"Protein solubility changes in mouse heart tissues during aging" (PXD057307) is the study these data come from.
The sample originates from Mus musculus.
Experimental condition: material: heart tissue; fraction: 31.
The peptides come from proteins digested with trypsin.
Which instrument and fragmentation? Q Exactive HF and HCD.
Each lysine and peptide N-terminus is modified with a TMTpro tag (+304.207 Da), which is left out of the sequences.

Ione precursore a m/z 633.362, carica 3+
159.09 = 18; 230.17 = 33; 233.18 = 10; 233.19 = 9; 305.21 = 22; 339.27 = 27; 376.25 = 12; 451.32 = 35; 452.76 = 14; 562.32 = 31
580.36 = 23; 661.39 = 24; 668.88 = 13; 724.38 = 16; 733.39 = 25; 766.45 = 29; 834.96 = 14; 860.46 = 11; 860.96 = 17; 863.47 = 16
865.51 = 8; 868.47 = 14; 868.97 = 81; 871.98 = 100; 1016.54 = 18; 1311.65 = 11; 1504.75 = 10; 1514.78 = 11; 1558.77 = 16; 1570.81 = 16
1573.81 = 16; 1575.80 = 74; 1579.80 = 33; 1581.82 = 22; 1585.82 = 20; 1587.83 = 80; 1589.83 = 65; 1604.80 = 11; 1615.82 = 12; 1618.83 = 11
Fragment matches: 159.09 [Imm-W]; 305.21 [intact tag]; 376.25 [b1]; 451.32 [y1]; 452.76 [b6++]; 562.32 [b3]; 580.36 [y2]; 661.39 [b4]; 668.88 [y8++]; 724.38 [b10++]; 766.45 [y3]; 865.51 [y4]; 1016.54 [b7-NH3]
Proposed sequence: AGEVSREVWEK
Reliability: very high, 99%
Modified residues: only the fixed ones
Chemical formula: C72[13C]14H138N18[15N]4O25
Explained intensity: 26%
Bond coverage: 8 of 10
Source protein: Long-chain specific acyl-CoA dehydrogenase, mitochondrial (Acadl, P51174)
Location: 82-92
Protein's organism: Mus musculus
Order not fixed by the main ion series: G2-E3, S5-R6